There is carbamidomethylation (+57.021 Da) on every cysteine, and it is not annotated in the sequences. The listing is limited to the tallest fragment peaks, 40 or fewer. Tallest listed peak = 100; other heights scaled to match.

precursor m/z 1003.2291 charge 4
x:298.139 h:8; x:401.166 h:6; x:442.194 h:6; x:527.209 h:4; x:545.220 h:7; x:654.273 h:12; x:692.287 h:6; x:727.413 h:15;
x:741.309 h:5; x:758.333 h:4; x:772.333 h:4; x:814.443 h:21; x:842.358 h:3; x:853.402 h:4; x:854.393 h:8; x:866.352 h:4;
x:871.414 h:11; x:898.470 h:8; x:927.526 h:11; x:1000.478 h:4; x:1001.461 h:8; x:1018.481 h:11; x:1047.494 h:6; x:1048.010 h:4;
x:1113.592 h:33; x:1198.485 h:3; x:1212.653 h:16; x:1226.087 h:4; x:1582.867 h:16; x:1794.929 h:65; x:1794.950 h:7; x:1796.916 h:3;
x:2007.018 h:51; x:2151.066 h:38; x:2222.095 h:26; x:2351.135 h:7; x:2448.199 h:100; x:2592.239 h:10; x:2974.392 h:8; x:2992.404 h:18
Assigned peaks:
ion	m/z
int(PEA)	298.139
int(PTSD)	401.166
int(PEAGS)	442.194
int(PTSDGS)	545.220
b(6)-NH3	654.273
y(6)	727.413
b(7)	772.333
y(7)	814.443
b(8)-H2O	853.402
b(8)-NH3	854.393
b(8)	871.414
y(8)	927.526
b(9)-H2O	1000.478
b(9)-NH3	1001.461
b(9)	1018.481
y(10)	1113.592
y(11)	1212.653
y(15)	1582.867
y(17)	1794.929
y(19)	2007.018
y(21)	2151.066
y(22)	2222.095
y(23)	2351.135
y(24)	2448.199
y(26)	2592.239
y(30)-H2O	2974.392
y(30)	2992.404
Peptide: IEANQDTVFPTSDGSPEAGSPDPDAGNKVGEISPVEQVR (90%)
Monoisotopic mass: 4008.8825 Da; Backbone bonds with an ion: 16 of 38; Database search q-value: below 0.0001; From protein: Peptidase A1 domain-containing protein (SMACR_07843, A0A8S8ZLD4); Observed mass: 4008.887 Da; Residues the ladder does not order: I1-T7, P10-D13, G14-S15, G19-S20, P21-D22, P23-D24, A25-K28, G30-E31, P34-R39

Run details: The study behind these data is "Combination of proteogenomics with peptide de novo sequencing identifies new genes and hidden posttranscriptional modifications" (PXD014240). The analysed material came from Sordaria macrospora. Conditions of this sample: strain: R19027 (wild type); genotype: wild type; genome: PRJNA391581; material: mycelium; time: 7 days; medium: BMM liquid medium; method: trypsin digestion, pH 8. The digesting enzyme was trypsin.